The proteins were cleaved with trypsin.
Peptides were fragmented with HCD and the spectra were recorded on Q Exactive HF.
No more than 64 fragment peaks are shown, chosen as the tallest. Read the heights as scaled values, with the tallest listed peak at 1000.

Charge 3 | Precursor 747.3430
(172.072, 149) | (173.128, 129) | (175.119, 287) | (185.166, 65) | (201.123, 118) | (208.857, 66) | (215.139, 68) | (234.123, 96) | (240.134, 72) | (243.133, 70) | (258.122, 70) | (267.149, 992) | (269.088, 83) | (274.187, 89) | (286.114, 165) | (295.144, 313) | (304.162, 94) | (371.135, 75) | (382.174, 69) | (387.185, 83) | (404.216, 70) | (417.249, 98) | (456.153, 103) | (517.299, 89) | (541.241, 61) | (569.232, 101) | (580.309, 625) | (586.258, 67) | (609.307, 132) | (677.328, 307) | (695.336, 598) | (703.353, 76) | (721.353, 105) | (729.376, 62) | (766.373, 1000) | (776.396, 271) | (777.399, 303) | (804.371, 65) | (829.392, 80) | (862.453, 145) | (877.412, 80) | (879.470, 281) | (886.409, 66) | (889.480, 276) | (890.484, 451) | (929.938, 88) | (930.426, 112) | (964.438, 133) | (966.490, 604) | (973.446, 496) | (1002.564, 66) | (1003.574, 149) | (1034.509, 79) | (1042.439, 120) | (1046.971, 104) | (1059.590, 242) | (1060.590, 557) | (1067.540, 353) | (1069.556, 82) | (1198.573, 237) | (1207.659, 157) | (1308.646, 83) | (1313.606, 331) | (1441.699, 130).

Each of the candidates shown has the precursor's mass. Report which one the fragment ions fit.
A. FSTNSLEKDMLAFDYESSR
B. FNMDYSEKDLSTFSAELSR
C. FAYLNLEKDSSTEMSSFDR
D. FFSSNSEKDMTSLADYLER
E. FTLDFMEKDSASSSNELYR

The answer is FFSSNSEKDMTSLADYLER, option D. The counts of b and y ions that match are 2 for A, 2 for B, 5 for C, 19 for D and 3 for E.

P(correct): 0.99
Ions assigned: y1 at 175.119, y2 at 304.162, y3 at 417.249, y4 at 580.309, y5 at 695.336, y6 at 766.373, y8 at 966.490, y9 at 1067.540, y10 at 1198.573, y11 at 1313.606, y12 at 1441.699, y12++ at 721.353, y14++ at 829.392, y15++ at 886.409, y17++ at 973.446, y18++ at 1046.971, b2 at 295.144, b3 at 382.174, b9 at 1042.439, y5-H2O at 677.328, y15-H2O++ at 877.412, y17-H2O++ at 964.438, a2 at 267.149, internal SL-CO at 173.128, internal SL at 201.123, internal LE-CO at 215.139, internal LE at 243.133, internal SLAD at 387.185
Looks chimeric with: GNNFGLLVC[Carbamidomethyl]LQEK [z=2] - b2 at 172.072, b3 at 286.114, y3 at 404.216, y4 at 517.299, y6 at 776.396, y7 at 889.480, y8 at 1002.564, y9 at 1059.590